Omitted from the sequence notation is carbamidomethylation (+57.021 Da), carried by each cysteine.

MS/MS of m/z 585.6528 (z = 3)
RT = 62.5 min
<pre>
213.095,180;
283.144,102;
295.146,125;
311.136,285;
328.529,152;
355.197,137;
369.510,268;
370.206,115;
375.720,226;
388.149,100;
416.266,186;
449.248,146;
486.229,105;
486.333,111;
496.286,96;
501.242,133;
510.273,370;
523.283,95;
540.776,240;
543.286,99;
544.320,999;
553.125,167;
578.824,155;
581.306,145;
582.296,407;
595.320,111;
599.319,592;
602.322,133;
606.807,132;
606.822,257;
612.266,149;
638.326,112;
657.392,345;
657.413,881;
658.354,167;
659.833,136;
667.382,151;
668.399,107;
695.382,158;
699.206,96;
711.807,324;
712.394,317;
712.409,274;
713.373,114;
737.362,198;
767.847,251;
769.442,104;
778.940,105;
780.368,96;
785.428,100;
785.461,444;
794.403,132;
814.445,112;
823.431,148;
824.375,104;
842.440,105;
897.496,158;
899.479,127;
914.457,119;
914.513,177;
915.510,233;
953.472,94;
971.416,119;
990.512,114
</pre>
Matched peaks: 311.136 = b3-NH3, 416.266 = y3, 449.248 = y7-NH3(2+), 510.273 = b5-H2O, 544.320 = y4, 578.824 = y9(2+), 581.306 = b6-H2O, 582.296 = b6-NH3, 599.319 = b6, 657.413 = y5, 695.382 = b7-NH3, 712.394 = b7, 785.461 = y6, 823.431 = b8-H2O, 897.496 = y7-NH3, 914.513 = y7, 953.472 = b9-NH3
Ranking:
#1 QAQISALEEQLQQIR	very strong, 99%
Modifications: none
Mass error: +2.5 ppm
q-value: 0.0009
Observed mass: 1753.937 Da
Termini: one end was not made by the enzyme

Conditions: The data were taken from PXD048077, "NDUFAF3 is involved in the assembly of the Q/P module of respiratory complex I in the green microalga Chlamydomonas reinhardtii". The sample material stems from Chlamydomonas reinhardtii. Sample details: material: purified mitochondria; extract: immunoprecipitation eluate. The digesting enzyme was trypsin. The mass spectrometer used for acquisition was Q Exactive.